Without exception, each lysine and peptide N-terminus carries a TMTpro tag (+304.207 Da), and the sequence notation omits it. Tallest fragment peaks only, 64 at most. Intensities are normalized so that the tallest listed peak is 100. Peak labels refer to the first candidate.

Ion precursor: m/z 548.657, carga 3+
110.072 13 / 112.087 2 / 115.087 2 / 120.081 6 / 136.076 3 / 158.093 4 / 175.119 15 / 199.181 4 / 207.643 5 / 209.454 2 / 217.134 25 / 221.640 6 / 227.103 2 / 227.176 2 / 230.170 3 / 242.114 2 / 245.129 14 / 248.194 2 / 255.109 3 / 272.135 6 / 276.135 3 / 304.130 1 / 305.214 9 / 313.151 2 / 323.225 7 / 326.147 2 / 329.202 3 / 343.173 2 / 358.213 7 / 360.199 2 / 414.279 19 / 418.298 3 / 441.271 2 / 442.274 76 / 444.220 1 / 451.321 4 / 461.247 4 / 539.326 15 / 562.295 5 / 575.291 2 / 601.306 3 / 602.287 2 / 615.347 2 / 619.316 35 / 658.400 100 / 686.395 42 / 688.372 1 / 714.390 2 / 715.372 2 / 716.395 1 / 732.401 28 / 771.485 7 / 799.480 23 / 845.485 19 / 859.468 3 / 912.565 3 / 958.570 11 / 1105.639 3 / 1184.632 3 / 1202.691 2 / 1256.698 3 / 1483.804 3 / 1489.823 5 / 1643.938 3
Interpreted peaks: {"175.119": "y1", "360.199": "y3", "461.247": "y4", "562.295": "y5", "619.316": "y6", "732.401": "y7", "845.485": "y8", "958.570": "y9", "1105.639": "y10", "1202.691": "y11", "442.274": "b1", "221.640": "b1^2+", "539.326": "b2", "686.395": "b3", "799.480": "b4", "912.565": "b5", "158.093": "y1-17", "272.135": "y2-17", "343.173": "y3-17", "444.220": "y4-17", "601.306": "y6-18", "602.287": "y6-17", "714.390": "y7-18", "715.372": "y7-17", "414.279": "a1", "658.400": "a3", "771.485": "a4", "199.181": "internal LL-28", "217.134": "internal PF-28", "227.176": "internal LL", "245.129": "internal PF", "358.213": "internal PFL", "110.072": "imm H", "112.087": "imm R-17", "120.081": "imm F", "305.214": "cleaved tag"}
Sequences that fit:
  HPFLLLGTTANR (almost certain)
Modifications: only the fixed ones; Elemental formula: C69[13C]7H123N19[15N]2O19; Matched intensity: 87%; Organism: Homo sapiens; Neutral mass: 1642.949 Da; Order not fixed by the main ion series: A10-N11

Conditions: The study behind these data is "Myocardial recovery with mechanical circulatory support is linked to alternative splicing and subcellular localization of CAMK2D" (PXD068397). Taxon: Homo sapiens. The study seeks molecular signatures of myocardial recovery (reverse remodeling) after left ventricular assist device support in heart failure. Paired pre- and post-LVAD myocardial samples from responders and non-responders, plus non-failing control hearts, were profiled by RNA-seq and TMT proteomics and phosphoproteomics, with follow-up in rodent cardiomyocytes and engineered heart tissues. Proteins were proteolysed with trypsin. The measurements were made on Q Exactive HF-X. Fragments with a clear isotope pattern were recalculated as singly charged ions.